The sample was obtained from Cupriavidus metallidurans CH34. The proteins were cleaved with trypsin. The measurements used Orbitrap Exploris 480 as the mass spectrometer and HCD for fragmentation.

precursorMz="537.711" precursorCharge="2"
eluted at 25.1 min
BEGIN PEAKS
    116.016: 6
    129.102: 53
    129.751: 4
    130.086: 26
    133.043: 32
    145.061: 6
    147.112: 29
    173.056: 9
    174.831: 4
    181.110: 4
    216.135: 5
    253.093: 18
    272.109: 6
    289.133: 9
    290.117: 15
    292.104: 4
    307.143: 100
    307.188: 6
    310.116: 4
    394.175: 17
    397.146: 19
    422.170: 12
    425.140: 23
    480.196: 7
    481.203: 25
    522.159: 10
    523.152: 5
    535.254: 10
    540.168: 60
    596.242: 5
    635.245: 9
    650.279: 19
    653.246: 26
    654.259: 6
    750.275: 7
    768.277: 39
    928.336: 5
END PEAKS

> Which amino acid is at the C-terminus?
The residue is lysine (K).

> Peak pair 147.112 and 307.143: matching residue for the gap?
Gap 160.031: cysteine (C) with carbamidomethylation, residue mass 160.031.

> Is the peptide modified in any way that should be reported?
Yes. Mods: carbamidomethylation on C8.

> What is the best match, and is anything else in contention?
DGDHDIDC(cam)K
Probability correct: 99%

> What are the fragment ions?
| m/z | ion |
|---|---|
| 129.102 | y1-H2O |
| 130.086 | y1-NH3 |
| 133.043 | immonium C(cam) |
| 145.061 | a2 |
| 147.112 | y1 |
| 173.056 | b2 |
| 253.093 | DH internal |
| 289.133 | y2-H2O |
| 290.117 | y2-NH3 |
| 307.143 | y2 |
| 310.116 | GDH internal |
| 394.175 | y6 2+ |
| 397.146 | a4 |
| 422.170 | y3 |
| 425.140 | b4 |
| 480.196 | y8 2+ |
| 481.203 | DHDI internal |
| 522.159 | b5-H2O |
| 535.254 | y4 |
| 540.168 | b5 |
| 635.245 | b6-H2O |
| 650.279 | y5 |
| 653.246 | b6 |
| 750.275 | b7-H2O |
| 768.277 | b7 |

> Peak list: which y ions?
y1, y2, y3, y4, y5, y6 and y8.

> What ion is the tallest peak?
The peak at m/z 307.143 is assigned to y2, which represents the last 2 residues (CK), charge 1+.

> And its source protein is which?
Alkylphosphonate utilization operon protein PhnA (phnA, Q1LDR6), residues 105 to 113.